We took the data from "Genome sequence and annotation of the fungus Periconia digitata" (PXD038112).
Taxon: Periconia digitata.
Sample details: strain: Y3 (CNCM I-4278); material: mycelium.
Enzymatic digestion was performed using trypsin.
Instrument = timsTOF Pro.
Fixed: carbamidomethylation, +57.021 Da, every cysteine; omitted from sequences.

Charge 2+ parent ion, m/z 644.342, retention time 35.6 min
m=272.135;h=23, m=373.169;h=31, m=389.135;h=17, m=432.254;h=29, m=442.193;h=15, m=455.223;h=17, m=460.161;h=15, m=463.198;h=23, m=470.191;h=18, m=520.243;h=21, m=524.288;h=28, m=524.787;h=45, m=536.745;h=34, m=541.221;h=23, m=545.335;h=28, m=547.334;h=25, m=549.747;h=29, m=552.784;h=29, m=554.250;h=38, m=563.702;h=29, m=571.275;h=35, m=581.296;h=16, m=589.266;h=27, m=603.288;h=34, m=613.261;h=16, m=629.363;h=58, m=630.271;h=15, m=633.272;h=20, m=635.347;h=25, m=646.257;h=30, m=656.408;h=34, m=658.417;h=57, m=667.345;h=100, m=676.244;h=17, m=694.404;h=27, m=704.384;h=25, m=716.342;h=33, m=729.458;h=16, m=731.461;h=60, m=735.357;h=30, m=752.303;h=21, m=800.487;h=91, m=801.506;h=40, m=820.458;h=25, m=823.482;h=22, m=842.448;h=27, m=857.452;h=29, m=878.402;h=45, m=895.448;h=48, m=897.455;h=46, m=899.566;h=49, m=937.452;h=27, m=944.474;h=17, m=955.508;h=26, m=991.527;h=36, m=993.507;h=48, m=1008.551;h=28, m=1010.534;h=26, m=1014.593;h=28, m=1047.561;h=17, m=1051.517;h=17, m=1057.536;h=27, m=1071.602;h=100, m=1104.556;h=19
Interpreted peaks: b4 389.135, y4 432.254, b5-H2O 470.191, b6-H2O 541.221, y5 545.335, b7 630.271, precursor-H2O 2+ 635.347, y6 658.417, y7 729.458, y8 800.487, y9 899.566, y10 1014.593, y11 1071.602
Candidate peptides:
- SEGDVAALLSLGR (prob. 0.99)
Modified residues: none
Formula: C54H94N16O20
Theoretical neutral mass: 1286.6830 Da
Cleavages seen: 8 of 12
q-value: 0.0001
Protein match: Protein transport protein sec16 (PDIGIT_LOCUS4034, A0A9W4U7S9)
Location: 1150-1162
Organism: Periconia digitata
Order not fixed by the main ion series: S1-E2, S10-R13